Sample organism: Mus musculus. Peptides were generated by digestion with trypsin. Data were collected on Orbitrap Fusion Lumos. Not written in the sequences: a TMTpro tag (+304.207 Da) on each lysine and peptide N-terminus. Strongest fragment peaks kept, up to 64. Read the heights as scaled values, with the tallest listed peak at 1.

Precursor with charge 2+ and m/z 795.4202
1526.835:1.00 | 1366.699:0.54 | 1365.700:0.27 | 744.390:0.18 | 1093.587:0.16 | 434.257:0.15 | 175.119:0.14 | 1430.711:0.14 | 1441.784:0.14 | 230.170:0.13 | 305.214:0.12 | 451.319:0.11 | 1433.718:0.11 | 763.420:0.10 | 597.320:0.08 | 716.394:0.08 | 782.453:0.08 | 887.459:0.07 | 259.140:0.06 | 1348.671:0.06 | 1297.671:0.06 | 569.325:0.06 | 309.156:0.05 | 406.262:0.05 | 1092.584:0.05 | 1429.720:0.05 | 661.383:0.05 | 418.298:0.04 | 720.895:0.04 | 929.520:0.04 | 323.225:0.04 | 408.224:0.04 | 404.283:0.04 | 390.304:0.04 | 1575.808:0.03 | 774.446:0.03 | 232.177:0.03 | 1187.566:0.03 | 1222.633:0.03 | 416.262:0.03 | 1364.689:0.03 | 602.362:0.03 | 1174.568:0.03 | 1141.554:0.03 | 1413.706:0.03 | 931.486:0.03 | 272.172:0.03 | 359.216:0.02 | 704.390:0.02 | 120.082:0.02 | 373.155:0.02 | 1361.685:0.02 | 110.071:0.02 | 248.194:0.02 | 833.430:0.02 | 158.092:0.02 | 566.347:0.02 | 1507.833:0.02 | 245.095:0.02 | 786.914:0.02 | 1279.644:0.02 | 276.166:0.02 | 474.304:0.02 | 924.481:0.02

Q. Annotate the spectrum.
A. 175.119: y1 | 276.166: y2 | 474.304: y4 | 602.362: y5 | 434.257: b1 | 597.320: b2 | 744.390: b3 | 158.092: y1-17 | 259.140: y2-17 | 782.453: y7-64 | 929.520: y8-64 | 1092.584: y9-64 | 924.481: b5-64 | 406.262: a1 | 569.325: a2 | 716.394: a3 | 763.420: p-64^2+ | 120.082: immonium F | 305.214: tag ion

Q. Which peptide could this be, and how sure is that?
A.
1. EYFPM[+15.9949]QVVTR (near certain, 99%)

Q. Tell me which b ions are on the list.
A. b1, b2 and b3.